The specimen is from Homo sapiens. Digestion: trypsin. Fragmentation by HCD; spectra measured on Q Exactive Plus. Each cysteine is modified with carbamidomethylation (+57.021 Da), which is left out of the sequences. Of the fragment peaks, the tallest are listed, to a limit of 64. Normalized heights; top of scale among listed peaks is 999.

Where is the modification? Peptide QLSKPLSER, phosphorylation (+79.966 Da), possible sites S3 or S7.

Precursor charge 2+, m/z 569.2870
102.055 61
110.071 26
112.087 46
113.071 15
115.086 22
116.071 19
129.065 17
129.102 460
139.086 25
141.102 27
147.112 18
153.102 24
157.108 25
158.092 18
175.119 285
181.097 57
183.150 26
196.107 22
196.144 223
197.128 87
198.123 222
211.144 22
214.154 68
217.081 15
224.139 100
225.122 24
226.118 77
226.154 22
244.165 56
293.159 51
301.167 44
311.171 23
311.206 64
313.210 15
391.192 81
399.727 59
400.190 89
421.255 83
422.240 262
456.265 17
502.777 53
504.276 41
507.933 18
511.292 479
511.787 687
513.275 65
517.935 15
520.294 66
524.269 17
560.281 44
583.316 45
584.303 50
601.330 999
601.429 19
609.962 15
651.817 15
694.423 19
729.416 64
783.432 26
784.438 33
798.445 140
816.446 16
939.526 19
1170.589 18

Fits S3, not S7: y3 at 391.192, y5 at 601.330 and y6 at 729.416. The site is S3: QLS(+79.97)KPLSER.

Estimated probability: 0.99
Explained peaks: 601.330 = y5 | 175.119 = y1 | 798.445 = y7-H3PO4 | 224.139 = b2-H2O | 391.192 = y3 | 214.154 = a2 | 520.294 = precursor-H3PO4^2+ | 729.416 = y6 | 102.055 = E immonium | 399.727 = y7-H3PO4^2+ | 584.303 = y5-NH3 | 112.087 = R-NH3 immonium | 583.316 = y5-H2O | 560.281 = precursor-H2O^2+ | 301.167 = y5^2+ | 504.276 = y4 | 157.108 = y1-H2O | 225.122 = b2-NH3 | 311.171 = b3-H3PO4 | 158.092 = y1-NH3 | 456.265 = y8-H3PO4^2+